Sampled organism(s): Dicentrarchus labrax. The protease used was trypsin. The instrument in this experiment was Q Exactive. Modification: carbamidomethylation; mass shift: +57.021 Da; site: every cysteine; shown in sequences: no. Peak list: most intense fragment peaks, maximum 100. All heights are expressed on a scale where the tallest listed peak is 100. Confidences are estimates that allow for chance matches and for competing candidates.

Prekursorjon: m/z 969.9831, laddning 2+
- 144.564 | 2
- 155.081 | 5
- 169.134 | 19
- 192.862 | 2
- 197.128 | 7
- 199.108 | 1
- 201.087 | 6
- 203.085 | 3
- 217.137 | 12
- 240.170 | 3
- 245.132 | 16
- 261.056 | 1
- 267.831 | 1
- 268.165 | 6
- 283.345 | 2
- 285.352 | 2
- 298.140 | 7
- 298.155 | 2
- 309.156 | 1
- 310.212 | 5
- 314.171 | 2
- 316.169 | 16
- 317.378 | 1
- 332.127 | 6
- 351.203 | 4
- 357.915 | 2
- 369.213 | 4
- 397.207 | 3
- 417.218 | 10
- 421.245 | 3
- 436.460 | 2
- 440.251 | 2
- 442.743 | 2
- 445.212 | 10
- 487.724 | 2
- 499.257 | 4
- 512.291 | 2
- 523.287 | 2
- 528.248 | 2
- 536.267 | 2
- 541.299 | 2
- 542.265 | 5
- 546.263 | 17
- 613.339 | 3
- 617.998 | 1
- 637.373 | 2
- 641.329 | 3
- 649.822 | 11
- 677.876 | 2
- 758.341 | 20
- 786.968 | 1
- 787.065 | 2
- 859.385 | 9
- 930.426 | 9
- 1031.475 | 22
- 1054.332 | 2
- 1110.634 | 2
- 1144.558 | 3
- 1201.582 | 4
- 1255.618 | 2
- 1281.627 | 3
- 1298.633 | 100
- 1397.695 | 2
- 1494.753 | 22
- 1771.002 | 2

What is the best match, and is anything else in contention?
LMAEPVPGITATPDEGNAR (prob. 0.99)

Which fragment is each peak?
417.218 = y_4, 546.263 = y_5, 758.341 = y_7, 859.385 = y_8, 930.426 = y_9, 1031.475 = y_10, 1144.558 = y_11, 1201.582 = y_12, 1298.633 = y_13, 649.822 = y_13 2+, 1397.695 = y_14, 1494.753 = y_15, 245.132 = b_2, 316.169 = b_3, 445.212 = b_4, 542.265 = b_5, 641.329 = b_6, 528.248 = y_5-H2O, 298.155 = b_3-H2O, 217.137 = a_2, 613.339 = a_6, 155.081 = int PG, 169.134 = int PV-CO, 197.128 = int PV, 199.108 = int TP, 201.087 = int AE, 203.085 = int MA, 268.165 = int PGI, 298.140 = int AEP, 332.127 = int MAE, 351.203 = int PVPG, 369.213 = int PGIT, 397.207 = int AEPV, 440.251 = int PGITA, 541.299 = int PGITAT

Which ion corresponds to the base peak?
m/z 1298.633 = y_13; the last 13 residues (PGITATPDEGNAR), charge 1+.

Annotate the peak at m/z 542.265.
The signal at m/z 542.265 is annotated b_5: the first 5 residues (LMAEP), charge 1+.